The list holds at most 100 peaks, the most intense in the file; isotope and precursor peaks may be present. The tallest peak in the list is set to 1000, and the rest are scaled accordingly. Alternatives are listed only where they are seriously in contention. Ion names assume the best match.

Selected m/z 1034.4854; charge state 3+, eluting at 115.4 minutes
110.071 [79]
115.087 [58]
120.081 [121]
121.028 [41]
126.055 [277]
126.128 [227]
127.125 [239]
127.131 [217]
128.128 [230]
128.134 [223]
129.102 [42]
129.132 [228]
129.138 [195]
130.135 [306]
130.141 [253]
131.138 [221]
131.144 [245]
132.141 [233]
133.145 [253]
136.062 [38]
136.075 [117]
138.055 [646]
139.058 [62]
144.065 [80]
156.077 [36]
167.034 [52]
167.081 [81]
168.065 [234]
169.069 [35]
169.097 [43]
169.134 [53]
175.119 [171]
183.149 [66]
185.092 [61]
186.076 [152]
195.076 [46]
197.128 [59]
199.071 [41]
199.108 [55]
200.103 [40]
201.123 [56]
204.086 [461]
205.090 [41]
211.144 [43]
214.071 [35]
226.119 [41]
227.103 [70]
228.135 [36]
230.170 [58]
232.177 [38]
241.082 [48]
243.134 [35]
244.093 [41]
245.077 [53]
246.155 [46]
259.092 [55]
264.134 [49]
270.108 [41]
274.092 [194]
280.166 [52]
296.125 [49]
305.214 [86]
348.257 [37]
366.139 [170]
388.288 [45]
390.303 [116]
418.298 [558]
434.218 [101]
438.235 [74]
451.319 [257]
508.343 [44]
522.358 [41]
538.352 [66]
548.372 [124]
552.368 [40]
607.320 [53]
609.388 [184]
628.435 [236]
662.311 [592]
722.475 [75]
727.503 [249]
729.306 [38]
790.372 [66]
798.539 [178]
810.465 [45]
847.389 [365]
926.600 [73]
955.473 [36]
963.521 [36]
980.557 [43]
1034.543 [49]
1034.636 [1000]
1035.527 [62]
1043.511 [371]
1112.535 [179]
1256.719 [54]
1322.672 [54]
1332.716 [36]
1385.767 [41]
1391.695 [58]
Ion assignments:
y1 175.119
y2 246.155
y4 434.218
y6 662.311
y7 790.372
y8 847.389
y10 1043.511
b1 418.298
b3 628.435
b4 727.503
b5 798.539
b6 926.600
b9 1256.719
b10 1385.767
y11-H3PO4 1112.535
y13-H3PO4 1322.672
a1 390.303
intact tag 305.214
reporter 126.128
reporter 127.125
reporter 127.131
reporter 128.128
reporter 128.134
reporter 129.132
reporter 129.138
reporter 130.135
reporter 130.141
reporter 131.138
reporter 131.144
reporter 132.141
reporter 133.145
Possible peptides:
#1 (+304.21)-IPIVAQNSEEES(+79.97)PLS(+79.97)PVGQPMGMAR, probability 0.98
Elemental formula: C120[13C]7H212N32[15N]2O47P2S2
Calculated mass: 3100.4336 Da
Precursor mass error: +0.2 ppm
Explained intensity: 50%
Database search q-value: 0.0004
Source protein: Piccolo (presynaptic cytomatrix protein) (Pclo, F1M7V4)
Location: 4297-4321
Protein's organism: Rattus norvegicus
Order not shown by the fragments: P2-I3, N7-E9, E11-S15, P16-V17, P20-M21, G22-M23

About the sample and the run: The material is from Rattus norvegicus. Sample details: material: hippocampus; time: young adult (8 weeks old at start); extract: phosphopeptide enrichment; tmt mix: ethanol gavage and water gavage rats; fraction: 10. The enzyme used for digestion was trypsin. Measured on Q Exactive HF.